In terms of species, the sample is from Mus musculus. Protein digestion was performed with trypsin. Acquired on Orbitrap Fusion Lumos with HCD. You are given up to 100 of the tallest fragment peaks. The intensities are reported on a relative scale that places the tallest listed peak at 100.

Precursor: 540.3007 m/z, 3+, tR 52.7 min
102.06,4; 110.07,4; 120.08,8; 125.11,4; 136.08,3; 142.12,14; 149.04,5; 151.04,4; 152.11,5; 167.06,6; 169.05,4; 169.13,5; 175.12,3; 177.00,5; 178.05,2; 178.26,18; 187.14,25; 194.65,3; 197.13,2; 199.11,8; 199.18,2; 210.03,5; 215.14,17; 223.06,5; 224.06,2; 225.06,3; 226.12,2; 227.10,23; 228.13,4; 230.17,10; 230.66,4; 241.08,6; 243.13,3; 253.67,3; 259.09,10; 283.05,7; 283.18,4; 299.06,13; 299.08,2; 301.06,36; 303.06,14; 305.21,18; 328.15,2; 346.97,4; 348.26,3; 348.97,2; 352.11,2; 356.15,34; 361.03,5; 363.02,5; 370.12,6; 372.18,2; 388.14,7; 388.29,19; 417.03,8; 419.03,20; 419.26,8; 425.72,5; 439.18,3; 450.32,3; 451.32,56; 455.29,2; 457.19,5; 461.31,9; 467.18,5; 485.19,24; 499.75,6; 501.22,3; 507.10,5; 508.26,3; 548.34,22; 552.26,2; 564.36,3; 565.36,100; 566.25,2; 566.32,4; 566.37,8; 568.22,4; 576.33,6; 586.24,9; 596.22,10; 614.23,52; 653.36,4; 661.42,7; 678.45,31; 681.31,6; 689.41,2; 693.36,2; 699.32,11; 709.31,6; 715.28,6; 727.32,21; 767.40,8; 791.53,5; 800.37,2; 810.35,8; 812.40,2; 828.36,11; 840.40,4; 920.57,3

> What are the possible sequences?
LTPEEEEILNK(tmtpro)
Probability correct: 0.99

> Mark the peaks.
102.06 → immonium E
187.14 → a2
197.13 → b2-H2O
215.14 → b2
283.18 → y2++
305.21 → whole tag
328.15 → internal-TPE
356.15 → internal-PEE
370.12 → internal-EEE-H2O
372.18 → internal-EEI
388.14 → internal-EEE
451.32 → y1
457.19 → internal-TPEE
485.19 → internal-PEEE
501.22 → internal-EEEI
548.34 → y2-NH3
552.26 → b5-H2O
565.36 → y2
614.23 → internal-PEEEE
661.42 → y3-NH3
678.45 → y3
681.31 → b6-H2O
699.32 → b6
727.32 → internal-PEEEEI
791.53 → y4
800.37 → a7
810.35 → b7-H2O
828.36 → b7
920.57 → y5

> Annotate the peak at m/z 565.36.
The peak at m/z 565.36 is y2: the last 2 residues (NK), charge 1+.